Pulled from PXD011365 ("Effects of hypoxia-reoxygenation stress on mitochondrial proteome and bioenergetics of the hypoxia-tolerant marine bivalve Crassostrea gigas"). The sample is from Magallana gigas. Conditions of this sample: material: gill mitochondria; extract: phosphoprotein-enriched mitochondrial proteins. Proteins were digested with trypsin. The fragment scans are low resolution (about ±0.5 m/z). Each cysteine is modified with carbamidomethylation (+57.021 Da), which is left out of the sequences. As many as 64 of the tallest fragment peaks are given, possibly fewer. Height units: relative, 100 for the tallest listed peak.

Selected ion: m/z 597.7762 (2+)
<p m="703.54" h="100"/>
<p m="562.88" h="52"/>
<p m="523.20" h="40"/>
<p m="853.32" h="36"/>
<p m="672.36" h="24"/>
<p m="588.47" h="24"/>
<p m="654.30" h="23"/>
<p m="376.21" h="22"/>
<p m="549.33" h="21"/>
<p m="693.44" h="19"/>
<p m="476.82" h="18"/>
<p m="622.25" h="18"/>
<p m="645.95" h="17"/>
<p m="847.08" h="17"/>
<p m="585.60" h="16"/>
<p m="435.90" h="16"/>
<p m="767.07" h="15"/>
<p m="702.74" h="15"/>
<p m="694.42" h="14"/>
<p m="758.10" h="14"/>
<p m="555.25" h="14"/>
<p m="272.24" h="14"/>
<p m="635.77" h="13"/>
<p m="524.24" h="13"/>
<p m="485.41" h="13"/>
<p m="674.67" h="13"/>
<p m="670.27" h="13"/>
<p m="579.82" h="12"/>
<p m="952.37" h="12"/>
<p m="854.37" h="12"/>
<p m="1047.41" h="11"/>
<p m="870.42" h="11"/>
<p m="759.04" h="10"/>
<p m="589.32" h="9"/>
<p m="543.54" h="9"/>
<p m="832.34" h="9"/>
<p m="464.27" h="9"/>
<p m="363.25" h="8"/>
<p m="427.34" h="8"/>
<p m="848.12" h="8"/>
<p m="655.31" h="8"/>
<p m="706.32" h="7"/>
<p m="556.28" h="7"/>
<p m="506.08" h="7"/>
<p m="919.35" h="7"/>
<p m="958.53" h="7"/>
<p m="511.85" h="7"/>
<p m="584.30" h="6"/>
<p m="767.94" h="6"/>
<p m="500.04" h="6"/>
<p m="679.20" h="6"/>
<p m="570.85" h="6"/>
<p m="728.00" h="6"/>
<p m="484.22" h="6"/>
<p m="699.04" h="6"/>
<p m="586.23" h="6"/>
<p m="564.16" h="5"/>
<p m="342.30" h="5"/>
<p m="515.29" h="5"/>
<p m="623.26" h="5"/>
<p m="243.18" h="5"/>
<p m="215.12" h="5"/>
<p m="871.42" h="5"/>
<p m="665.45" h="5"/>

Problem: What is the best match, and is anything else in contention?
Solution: ELVCAVCSKE
Probability correct: 0.99

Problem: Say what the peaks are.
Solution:
  215.12 a2
  243.18 b2
  342.30 b3
  363.25 y3
  427.34 y7^2
  476.82 y8^2
  484.22 b4-H2O
  506.08 y4-NH3
  523.20 y4
  524.24 y4 13C
  555.25 b5-H2O
  556.28 b5-H2O 13C
  622.25 y5
  623.26 y5 13C
  654.30 b6-H2O
  672.36 b6
  693.44 y6
  832.34 b7
  853.32 y7
  854.37 y7 13C
  919.35 b8
  952.37 y8
  1047.41 b9

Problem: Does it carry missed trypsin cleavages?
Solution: Total missed: 1 (after K9).

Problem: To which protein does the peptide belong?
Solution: Short-chain collagen C4 (CGI_10013858, K1QDE3), residues 280 to 289; it is shared, with other genes numbering 6.

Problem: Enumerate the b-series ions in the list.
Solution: b2, b3, b6, b7, b8 and b9.

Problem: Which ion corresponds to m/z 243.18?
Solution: The peak at m/z 243.18 belongs to b2, i.e. the first 2 residues (EL), charge 1+.